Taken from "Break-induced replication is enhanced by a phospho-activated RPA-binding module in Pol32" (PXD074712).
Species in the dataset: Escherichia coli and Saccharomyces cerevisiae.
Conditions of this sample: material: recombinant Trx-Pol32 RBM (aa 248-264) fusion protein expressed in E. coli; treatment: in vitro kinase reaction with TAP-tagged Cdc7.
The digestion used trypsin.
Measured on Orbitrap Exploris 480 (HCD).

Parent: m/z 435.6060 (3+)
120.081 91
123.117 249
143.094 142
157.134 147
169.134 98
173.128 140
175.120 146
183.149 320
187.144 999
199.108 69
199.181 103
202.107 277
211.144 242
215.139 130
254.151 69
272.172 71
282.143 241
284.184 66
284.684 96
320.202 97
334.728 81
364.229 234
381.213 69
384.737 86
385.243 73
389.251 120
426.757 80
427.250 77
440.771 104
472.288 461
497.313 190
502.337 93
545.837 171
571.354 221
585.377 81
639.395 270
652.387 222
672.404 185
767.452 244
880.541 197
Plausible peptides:
- TLPLLQHLITR - very high
PTMs: none
Molecular formula: C60H105N17O15
Precursor mass error: -1.1 ppm
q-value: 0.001
Measured neutral mass: 1303.796 Da
Cleavage: one end was not made by the enzyme
Order not fixed by the main ion series: T1-L2, I9-T10
Identified fragments: 187.144 -> a2, 639.395 -> y5, 767.452 -> y6, 364.229 -> y9^3, 880.541 -> y7, 497.313 -> y8^2, 545.837 -> y9^2, 175.120 -> y1, 215.139 -> b2, 389.251 -> y3, 440.771 -> y7^2, 320.202 -> y5^2, 502.337 -> y4